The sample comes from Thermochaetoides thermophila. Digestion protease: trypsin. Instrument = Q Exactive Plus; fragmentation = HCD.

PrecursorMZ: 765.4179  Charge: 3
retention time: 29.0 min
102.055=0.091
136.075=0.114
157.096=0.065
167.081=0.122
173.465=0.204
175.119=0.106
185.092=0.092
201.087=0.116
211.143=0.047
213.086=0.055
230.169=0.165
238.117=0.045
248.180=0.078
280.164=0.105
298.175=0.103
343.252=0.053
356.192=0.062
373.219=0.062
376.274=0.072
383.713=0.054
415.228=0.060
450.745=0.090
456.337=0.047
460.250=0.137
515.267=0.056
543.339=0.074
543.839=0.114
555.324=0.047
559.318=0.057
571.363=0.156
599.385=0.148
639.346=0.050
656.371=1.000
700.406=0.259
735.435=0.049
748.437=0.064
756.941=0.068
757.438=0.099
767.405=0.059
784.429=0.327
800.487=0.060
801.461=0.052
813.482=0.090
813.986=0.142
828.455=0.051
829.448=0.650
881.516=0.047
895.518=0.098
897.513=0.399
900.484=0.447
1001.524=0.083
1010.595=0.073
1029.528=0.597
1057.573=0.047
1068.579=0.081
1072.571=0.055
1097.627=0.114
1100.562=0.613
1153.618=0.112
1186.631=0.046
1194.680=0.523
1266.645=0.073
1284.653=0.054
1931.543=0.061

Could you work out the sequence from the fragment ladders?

Precursor: m/z 765.4179; charge: 3+; neutral mass: 2293.232 Da.

y series, read from the C-terminus, starting from water plus a proton (19.018):
y1 175.119: +156.101 = R
y3 373.219: +198.100 = a mass that would fit P + T
y4 460.250: +87.031 = S
y5 559.318: +99.068 = V
y6 656.371: +97.053 = P
y7 784.429: +128.058 = Q
y8 897.513: +113.084 = L/I
y9 1010.595: +113.082 = L/I
y10 1097.627: +87.032 = S
y11 1194.680: +97.053 = P
Difference between MH+ and the last y ion: 1099.56 = a gap of unknown composition

b ladder from the N-terminus, baseline proton = 1.007:
b1 343.252: +342.245 = L/I with the terminal +229.16
b2 456.337: +113.085 = L/I
b3 571.363: +115.026 = D
b4 700.406: +129.043 = E
b5 829.448: +129.042 = E
b6 900.484: +71.036 = A
b7 1029.528: +129.044 = E
b8 1100.562: +71.034 = A
b10 1284.653: +184.091 = a mass that would fit P + S

Partial sequence: (tmt)-LLDEEAEAPSLLQPVS[gap 198.100]R. Leu and Ile weigh the same, so both are written L.

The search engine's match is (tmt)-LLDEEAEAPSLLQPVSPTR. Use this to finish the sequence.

198.100: PT, 198.100 by calculation
Calculated mass 2293.237 Da; observed 2293.232 Da.

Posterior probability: 0.99
Peaks accounted for: y6 at 656.371; b5 at 829.448; b8 at 1100.562; b7 at 1029.528; y11 at 1194.680; b6 at 900.484; y8 at 897.513; y7 at 784.429; b4 at 700.406; cleaved tag at 230.169; b3 at 571.363; y4 at 460.250; int. PS-H2O at 167.081; int. EA at 201.087; y10 at 1097.627; y1 at 175.119; y5^2+ at 280.164; int. PSL at 298.175; int. PS at 185.092; imm. E at 102.055; y9 at 1010.595; b10-H2O at 1266.645; int. PS-CO at 157.096; y3-NH3 at 356.192; y3 at 373.219; y7-NH3 at 767.405; y5 at 559.318; a8 at 1072.571; b10 at 1284.653; y7-H2O^2+ at 383.713; b1 at 343.252; y6-NH3 at 639.346; b2 at 456.337